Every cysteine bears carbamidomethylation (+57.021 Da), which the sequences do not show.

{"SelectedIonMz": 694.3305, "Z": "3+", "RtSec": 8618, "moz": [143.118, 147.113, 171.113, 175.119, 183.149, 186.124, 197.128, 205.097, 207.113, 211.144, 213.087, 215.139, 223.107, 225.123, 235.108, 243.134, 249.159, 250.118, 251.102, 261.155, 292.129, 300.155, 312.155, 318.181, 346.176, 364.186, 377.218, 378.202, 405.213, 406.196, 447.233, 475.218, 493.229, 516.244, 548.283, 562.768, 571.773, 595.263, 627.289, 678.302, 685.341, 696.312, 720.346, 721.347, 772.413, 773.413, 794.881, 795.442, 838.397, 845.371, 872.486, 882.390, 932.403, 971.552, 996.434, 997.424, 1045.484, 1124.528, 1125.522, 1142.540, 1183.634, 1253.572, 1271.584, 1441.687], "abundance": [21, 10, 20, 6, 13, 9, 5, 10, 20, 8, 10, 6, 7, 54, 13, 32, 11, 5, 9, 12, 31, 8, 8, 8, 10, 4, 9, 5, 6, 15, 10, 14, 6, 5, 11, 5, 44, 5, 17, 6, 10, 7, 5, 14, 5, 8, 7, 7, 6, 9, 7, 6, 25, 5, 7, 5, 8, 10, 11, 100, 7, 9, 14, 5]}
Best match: (ac)-SLYSFGLEPLSCHTWNK [confident]
Mods: acetylation on the N-terminus; Monoisotopic mass: 2079.9724 Da; Bond coverage: 14 of 16; Protein match: Actin-related protein 2/3 complex subunit (zgc:86896, A0A671UDP1); Organism: Sparus aurata; Precursor neutral mass: 2079.970 Da; Residues whose order the peaks leave open: S1-L2, G6-L7
Peak assignments: 143.118 [int. GL-28], 147.113 [y1], 171.113 [int. GL], 183.149 [int. PL-28], 205.097 [int. FG], 207.113 [int. SF-28], 211.144 [int. PL], 215.139 [a2], 223.107 [int. YS-28], 225.123 [b2-18], 235.108 [int. SF], 243.134 [b2], 251.102 [int. YS], 261.155 [y2], 292.129 [int. SFG], 300.155 [int. GLE], 318.181 [int. FGL], 346.176 [int. LYS-18], 364.186 [int. LYS], 378.202 [a3], 405.213 [int. SFGL], 406.196 [b3], 447.233 [y3], 475.218 [b4-18], 493.229 [b4], 548.283 [y4], 562.768 [y9-18(2+)], 571.773 [y9(2+)], 595.263 [int. PLSCH], 627.289 [y10-18(2+)], 685.341 [y5], 696.312 [int. PLSCHT], 721.347 [y12(2+)], 794.881 [y13(2+)], 838.397 [y14(2+)], 845.371 [y6], 932.403 [y7], 1045.484 [y8], 1124.528 [y9-18], 1125.522 [y9-17], 1142.540 [y9], 1253.572 [y10-18], 1271.584 [y10], 1441.687 [y12]

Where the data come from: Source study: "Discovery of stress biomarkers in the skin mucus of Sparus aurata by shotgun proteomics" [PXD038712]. The sample material stems from Sparus aurata. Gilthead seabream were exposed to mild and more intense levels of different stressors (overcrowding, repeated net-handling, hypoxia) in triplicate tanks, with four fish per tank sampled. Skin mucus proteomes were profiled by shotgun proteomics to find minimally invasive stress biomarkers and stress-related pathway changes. Sample details: material: skin mucus; treatment: hypoxia. Cleaved with trypsin. Instrument used: Q Exactive.